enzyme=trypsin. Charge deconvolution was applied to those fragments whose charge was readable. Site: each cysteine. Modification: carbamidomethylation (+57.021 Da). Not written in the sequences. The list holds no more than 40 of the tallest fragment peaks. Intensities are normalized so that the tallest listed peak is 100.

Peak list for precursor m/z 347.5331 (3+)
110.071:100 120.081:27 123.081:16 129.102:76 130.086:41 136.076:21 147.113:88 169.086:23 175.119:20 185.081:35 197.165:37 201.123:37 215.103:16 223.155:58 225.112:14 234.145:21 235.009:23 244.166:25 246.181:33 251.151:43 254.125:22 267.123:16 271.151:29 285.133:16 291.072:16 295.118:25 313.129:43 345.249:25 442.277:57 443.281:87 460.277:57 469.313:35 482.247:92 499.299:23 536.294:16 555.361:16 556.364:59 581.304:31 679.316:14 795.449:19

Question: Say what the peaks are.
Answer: 482.247: b4+, 147.113: y1+, 129.102: y1-H2O+, 460.277: y4+, 130.086: y1-NH3+, 246.181: y2+, 271.151: b2+, 345.249: y3+, 254.125: b2-NH3+, 679.316: b6-NH3+

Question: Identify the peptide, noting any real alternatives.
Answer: NRPNVDVVK (high)

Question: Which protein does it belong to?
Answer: Protein CLP1 homolog (LOC104238607, A0A1U7XNW5, Nicotiana sylvestris), residues 285 to 293 (not unique: other genes encoding it, 2).

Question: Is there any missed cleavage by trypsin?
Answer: No site was missed.